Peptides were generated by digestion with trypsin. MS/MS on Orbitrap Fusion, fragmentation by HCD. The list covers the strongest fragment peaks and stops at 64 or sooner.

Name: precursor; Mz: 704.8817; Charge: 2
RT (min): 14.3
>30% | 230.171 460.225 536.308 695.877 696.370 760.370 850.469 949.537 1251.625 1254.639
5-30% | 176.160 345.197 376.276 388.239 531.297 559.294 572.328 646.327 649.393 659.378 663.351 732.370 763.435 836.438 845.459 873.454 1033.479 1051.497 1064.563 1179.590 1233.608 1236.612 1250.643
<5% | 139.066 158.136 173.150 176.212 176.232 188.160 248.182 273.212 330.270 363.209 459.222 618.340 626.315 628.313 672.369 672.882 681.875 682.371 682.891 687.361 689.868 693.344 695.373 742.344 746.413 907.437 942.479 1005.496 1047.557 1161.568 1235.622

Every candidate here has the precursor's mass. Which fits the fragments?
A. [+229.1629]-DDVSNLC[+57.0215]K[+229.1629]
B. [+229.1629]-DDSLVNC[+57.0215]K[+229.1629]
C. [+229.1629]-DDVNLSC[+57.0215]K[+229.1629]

Answer: A
Matches (b and y ions) = 14 for A, 8 for B and 10 for C.

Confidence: 99%
Annotation:
ion	m/z
whole tag	230.17
b1	345.20
y1	376.28
b2	460.23
a3	531.30
y2	536.31
b3	559.29
b4-H2O	628.31
b4	646.33
y3	649.39
prec-H2O(2+)	695.88
prec-NH3(2+)	696.37
a5	732.37
y4-NH3	746.41
b5	760.37
y4	763.44
a6	845.46
y5	850.47
b6	873.45
y6	949.54
a7	1005.50
b7	1033.48
y7	1064.56